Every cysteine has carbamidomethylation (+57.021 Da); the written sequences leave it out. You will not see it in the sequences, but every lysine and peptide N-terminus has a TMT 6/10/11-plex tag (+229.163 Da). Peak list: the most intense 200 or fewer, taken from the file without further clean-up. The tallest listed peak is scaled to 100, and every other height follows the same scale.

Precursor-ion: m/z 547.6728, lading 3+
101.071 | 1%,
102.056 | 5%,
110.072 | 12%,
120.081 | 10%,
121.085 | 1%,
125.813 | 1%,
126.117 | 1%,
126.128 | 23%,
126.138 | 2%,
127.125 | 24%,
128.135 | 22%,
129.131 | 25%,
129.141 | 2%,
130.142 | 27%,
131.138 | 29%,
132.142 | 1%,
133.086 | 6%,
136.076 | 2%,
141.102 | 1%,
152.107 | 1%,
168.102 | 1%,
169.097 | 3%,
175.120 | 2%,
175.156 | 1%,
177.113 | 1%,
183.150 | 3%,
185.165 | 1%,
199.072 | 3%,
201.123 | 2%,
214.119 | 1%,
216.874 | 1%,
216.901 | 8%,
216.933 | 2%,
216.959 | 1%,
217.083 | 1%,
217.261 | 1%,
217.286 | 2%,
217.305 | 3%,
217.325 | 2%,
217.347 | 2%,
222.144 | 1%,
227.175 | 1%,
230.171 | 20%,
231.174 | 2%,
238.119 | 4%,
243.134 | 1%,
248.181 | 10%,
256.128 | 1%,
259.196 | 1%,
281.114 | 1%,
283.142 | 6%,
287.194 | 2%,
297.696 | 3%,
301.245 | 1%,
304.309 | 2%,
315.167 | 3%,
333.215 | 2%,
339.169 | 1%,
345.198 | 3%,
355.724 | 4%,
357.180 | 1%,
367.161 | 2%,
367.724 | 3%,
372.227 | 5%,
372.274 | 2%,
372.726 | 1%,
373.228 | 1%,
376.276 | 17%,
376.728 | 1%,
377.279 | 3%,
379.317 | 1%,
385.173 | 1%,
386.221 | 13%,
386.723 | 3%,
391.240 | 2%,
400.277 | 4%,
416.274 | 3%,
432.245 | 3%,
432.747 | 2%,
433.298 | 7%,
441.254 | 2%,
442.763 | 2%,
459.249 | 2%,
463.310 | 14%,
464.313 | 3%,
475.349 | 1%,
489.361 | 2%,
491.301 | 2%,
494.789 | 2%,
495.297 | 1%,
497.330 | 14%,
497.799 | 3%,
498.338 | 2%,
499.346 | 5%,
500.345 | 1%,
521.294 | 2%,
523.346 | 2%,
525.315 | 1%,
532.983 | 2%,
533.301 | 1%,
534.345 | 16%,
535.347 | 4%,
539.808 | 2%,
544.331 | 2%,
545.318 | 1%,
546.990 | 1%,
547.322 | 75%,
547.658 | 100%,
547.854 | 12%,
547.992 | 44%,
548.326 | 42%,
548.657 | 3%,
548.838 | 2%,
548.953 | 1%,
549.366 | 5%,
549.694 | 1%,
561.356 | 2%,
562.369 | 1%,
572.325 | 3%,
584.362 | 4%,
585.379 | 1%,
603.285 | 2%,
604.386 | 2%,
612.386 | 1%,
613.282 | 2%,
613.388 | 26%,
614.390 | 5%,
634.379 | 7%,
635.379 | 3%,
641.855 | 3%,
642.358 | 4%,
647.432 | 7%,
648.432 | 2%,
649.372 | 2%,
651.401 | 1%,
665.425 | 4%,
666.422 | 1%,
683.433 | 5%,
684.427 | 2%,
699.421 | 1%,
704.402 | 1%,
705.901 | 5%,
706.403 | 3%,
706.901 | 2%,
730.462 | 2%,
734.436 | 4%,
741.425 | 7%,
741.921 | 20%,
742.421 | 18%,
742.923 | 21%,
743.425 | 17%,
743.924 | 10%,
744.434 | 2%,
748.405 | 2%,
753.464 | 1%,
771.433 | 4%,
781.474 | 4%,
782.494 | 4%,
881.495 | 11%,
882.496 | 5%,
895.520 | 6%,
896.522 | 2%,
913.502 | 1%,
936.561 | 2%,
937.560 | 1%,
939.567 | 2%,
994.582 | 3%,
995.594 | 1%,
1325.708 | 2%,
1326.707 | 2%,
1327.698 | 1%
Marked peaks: y(1) 376.276, y(2) 463.310, y(3) 534.345, y(4) 647.432, b(3) 497.330, b(5) 665.425, b(7) 881.495, b(8) 994.582, b(6)-H2O 734.436, imm. E 102.056, intact tag 230.171, reporter 126.117, reporter 126.128, reporter 127.125, reporter 128.135, reporter 129.131, reporter 129.141, reporter 130.142, reporter 131.138, reporter+i 132.142, intact tag+i 231.174, y(1)+i 377.279, y(2)+i 464.313, b(3)+i 498.338, y(3)+i 535.347, y(4)+i 648.432, b(7)+i 882.496, b(8)+i 995.594
Peptide call: APVPASELLASK, 99%
PTMs: only the fixed ones; Elemental formula: C69[13C]8H131N15[15N]2O21; Theoretical neutral mass: 1639.9915 Da; Error: +3.1 ppm; Matched intensity: 29%; Cleavages seen: 7 of 11; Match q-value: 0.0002; Stretches of unproven order: A1-V3, P4-A5, S6-E7

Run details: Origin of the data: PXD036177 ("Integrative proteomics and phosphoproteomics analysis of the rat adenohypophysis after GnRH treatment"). The sample analysed here came from Rattus norvegicus. Sample conditions: material: adenohypophysis; multiplexed conditions: negative control and GnRH (gonadorelin) treated. Digestion was done with trypsin. Note that the data were acquired on Q Exactive HF with HCD fragmentation.